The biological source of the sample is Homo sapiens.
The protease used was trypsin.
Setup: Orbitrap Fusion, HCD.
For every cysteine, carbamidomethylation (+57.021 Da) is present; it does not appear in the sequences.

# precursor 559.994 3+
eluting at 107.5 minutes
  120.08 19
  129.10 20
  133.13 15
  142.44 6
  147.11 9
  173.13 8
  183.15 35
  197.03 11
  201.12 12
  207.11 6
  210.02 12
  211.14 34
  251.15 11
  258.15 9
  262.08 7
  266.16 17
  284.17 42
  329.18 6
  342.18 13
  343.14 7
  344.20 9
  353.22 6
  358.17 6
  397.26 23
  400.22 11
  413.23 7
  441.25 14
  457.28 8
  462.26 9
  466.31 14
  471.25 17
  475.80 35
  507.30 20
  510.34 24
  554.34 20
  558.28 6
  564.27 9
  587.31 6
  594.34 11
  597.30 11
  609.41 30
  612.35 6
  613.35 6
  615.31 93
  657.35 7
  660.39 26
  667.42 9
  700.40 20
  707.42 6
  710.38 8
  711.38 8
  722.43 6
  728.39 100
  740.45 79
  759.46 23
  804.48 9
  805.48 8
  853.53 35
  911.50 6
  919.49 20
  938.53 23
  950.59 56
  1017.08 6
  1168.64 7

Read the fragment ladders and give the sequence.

Precursor at m/z 559.994 and 3+, hence neutral mass 1676.960 Da.

Starting from water plus a proton (19.018), the y series reads from the C-terminus:
y1 147.11: +128.09 = K
y2 284.17: +137.06 = H
y3 397.26: +113.09 = L/I
y4 510.34: +113.08 = L/I
y5 609.41: +99.07 = V
y6 740.45: +131.04 = M
y7 853.53: +113.08 = L/I
y8 950.59: +97.06 = P
MH+ - last y ion: 727.38 = an open gap

Stepping through the b ions from the N-terminus, beginning from a proton (1.007):
b2 258.15: +257.14 = a gap consistent with E + K, or R + T
b3 329.18: +71.03 = A
b4 400.22: +71.04 = A
b5 471.25: +71.03 = A
b6 558.28: +87.03 = S
b7 615.31: +57.03 = G
b8 728.39: +113.08 = L/I
b10 938.53: +210.14 = a gap consistent with L/I + P
b12 1168.64: +230.11 = a gap consistent with E + T, or M + V

These singly charged ions give only part of the sequence: <gap 257.14>AAASGLPLMVLLHK. I and L are not distinguished.

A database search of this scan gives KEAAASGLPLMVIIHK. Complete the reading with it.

- KE: calculated 257.138, observed 257.14
Peptide mass: 1676.965 Da (calculated).

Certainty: 99%
Peaks accounted for: 129.10 [y1-H2O] | 147.11 [y1] | 183.15 [int(LP-CO)] | 211.14 [int(LP)] | 251.15 [int(IH)] | 258.15 [b2] | 266.16 [y2-H2O] | 284.17 [y2] | 329.18 [b3] | 342.18 [int(PLM)] | 344.20 [int(LMV)] | 397.26 [y3] | 400.22 [b4] | 413.23 [b9++] | 441.25 [int(PLMV)] | 457.28 [int(LMVI)] | 471.25 [b5] | 475.80 [y8++] | 510.34 [y4] | 554.34 [int(PLMVI)] | 558.28 [b6] | 587.31 [a7] | 597.30 [b7-H2O] | 609.41 [y5] | 615.31 [b7] | 667.42 [int(PLMVII)] | 700.40 [a8] | 710.38 [b8-H2O] | 728.39 [b8] | 740.45 [y6] | 853.53 [y7] | 938.53 [b10] | 950.59 [y8] | 1168.64 [b12]